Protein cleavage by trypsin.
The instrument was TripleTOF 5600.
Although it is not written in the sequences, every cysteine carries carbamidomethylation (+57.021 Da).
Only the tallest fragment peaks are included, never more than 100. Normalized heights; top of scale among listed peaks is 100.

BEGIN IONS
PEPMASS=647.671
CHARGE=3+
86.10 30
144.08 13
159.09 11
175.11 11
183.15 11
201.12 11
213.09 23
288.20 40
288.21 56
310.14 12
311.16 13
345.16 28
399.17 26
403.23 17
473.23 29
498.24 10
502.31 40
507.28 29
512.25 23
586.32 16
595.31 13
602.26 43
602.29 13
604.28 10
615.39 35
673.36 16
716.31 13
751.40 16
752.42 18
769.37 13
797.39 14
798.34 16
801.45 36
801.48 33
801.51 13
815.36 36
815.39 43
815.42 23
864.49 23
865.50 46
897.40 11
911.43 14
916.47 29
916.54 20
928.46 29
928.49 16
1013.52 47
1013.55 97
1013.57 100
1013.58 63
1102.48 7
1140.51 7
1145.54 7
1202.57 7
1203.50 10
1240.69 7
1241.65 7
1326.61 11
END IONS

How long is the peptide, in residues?
16 residues in total.

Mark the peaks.
y(2) at 288.20, y(3) at 403.23, y(5) at 615.39, y(7) at 916.47, y(8) at 1013.55, y(8)^2 at 507.28, y(10) at 1240.69, b(3) at 345.16, b(4) at 473.23, b(5) at 602.26, b(7) at 815.36, b(8) at 928.46, b(11) at 1326.61, b(7)-NH3 at 798.34, b(8)-NH3 at 911.43, int PDW at 399.17, int IPDW at 512.25, immonium W at 159.09

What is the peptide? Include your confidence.
CLAQEVNIPDWIVDLR - 0.99

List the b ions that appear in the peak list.
b3, b4, b5, b7, b8 and b11.

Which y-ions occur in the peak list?
y2, y3, y5, y7, y8 and y10.

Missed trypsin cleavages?
Zero missed sites.